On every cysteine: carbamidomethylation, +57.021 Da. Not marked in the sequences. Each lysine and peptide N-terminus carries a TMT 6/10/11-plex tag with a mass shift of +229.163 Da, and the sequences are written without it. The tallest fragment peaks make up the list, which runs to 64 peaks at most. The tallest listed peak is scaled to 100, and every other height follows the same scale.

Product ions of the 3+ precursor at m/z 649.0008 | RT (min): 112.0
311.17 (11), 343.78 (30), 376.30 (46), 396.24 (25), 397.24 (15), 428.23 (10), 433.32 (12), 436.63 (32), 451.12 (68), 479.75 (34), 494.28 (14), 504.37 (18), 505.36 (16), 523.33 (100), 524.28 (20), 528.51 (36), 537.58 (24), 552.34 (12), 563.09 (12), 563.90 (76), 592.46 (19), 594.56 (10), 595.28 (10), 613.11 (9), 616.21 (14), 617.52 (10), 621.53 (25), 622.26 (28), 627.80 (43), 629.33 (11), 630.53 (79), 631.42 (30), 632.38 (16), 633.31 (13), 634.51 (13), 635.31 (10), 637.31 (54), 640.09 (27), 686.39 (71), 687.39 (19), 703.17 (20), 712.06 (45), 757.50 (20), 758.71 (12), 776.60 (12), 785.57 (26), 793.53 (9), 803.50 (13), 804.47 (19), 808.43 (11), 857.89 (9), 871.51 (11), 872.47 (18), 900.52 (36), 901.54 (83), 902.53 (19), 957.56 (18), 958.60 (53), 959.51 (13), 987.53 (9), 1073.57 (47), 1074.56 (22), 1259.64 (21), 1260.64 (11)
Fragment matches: 376.30 [y1 +K] | 523.33 [y2 +M(+15.99)] | 686.39 [y3 +Y] | 343.78 [y3 2+] | 872.47 [y4 +W] | 987.53 [y5 +D] | 494.28 [y5 2+] | 595.28 [y7 2+ +NS] | 629.33 [b4] | 757.50 [b5 +Q] | 871.51 [b6 +N] | 958.60 [b7 +S] | 479.75 [b7 2+] | 1073.57 [b8 +D] | 1259.64 [b9 +W] | 630.53 [b9 2+] | 712.06 [b10 2+ +Y] | 785.57 [b11 2+ +M(+15.99)] | 621.53 [b9-H2O 2+] | 776.60 [b11-H2O 2+] | 436.63 [b6 2+ or y4 2+] | 528.51 [b8-H2O 2+ or b3] | 537.58 [b8 2+ or y6 2+] | 524.28 [y2 isotope] | 687.39 [y3 isotope] | 959.51 [b7 isotope] | 1260.64 [b9 isotope]
Candidates, best first:
1. GLQTQNSDWYM(+15.99)K, 99%
Modifications: oxidation on M11; Molecular formula: C80[13C]8H135N19[15N]2O26S; Calculated monoisotopic mass: 1943.9817 Da; Precursor mass error: -0.6 ppm; Share of listed intensity explained: 50%; Observed mass: 1943.981 Da

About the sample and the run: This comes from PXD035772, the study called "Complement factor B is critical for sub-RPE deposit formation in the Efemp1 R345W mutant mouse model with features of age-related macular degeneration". Sample source (organism): Mus musculus. Digested with trypsin. Precursors were fragmented using CID; instrument: Orbitrap Fusion Lumos. Fragments were measured at unit resolution, so match them within 0.5 m/z.